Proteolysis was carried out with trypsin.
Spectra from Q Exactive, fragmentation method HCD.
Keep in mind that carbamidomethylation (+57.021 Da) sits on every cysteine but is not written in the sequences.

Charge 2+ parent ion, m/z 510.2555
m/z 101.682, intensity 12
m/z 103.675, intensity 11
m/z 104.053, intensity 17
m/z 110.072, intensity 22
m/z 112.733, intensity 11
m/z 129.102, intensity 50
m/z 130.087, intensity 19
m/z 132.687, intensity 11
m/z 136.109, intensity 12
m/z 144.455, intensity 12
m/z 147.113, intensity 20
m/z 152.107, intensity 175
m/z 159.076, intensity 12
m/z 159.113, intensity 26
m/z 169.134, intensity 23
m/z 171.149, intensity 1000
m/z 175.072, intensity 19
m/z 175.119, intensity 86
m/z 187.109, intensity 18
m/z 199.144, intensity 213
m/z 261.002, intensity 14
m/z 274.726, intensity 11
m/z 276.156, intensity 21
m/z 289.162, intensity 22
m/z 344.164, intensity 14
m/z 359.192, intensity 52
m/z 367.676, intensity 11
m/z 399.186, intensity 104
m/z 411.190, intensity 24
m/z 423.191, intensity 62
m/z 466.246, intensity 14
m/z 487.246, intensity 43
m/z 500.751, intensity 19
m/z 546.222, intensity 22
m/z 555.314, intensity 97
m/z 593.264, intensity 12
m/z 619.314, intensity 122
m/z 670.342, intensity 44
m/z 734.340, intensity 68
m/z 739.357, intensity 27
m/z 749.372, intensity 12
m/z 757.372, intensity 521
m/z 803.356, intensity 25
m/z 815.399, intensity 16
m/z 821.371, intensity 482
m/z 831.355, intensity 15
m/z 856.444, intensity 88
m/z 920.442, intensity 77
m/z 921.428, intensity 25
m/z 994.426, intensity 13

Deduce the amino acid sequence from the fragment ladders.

The precursor ion at m/z 510.2555 carries charge 2+, so its neutral mass is 1018.496 Da.

y series, read from the C-terminus, starting from water plus a proton (19.018):
y1 147.113: +128.095 = K
y2 276.156: +129.043 = E
y3 423.191: +147.035 = M(+15.99)
y? 619.314: +196.123 = a gap that fits P + V (order open)
y? 734.340: +115.026 = D
y? 821.371: +87.031 = S
y? 920.442: +99.071 = V
Delta (MH+ - last y): 99.06 = V

The steps fix VVSD[196.123]M(ox)EK, where a mass stands for residues that they leave open.

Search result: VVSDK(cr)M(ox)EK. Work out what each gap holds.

The gap of 196.123 is K(cr), calculated 196.121.
Whole peptide: calculated 1018.500 Da, measured 1018.496.

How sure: 99%
Labelled peaks:
- 147.113: y1
- 276.156: y2
- 423.191: y3
- 619.314: y4
- 734.340: y5
- 367.676: y5^2
- 821.371: y6
- 411.190: y6^2
- 920.442: y7
- 199.144: b2
- 129.102: y1-18
- 130.087: y1-17
- 359.192: y3-64
- 555.314: y4-64
- 670.342: y5-64
- 757.372: y6-64
- 803.356: y6-18
- 856.444: y7-64
- 171.149: a2
- 159.113: internal-VS-28
- 187.109: internal-VS
- 344.164: internal-K(cr)M(ox)
- 399.186: internal-SDK(cr)
- 546.222: internal-SDK(cr)M(ox)
- 104.053: Imm-M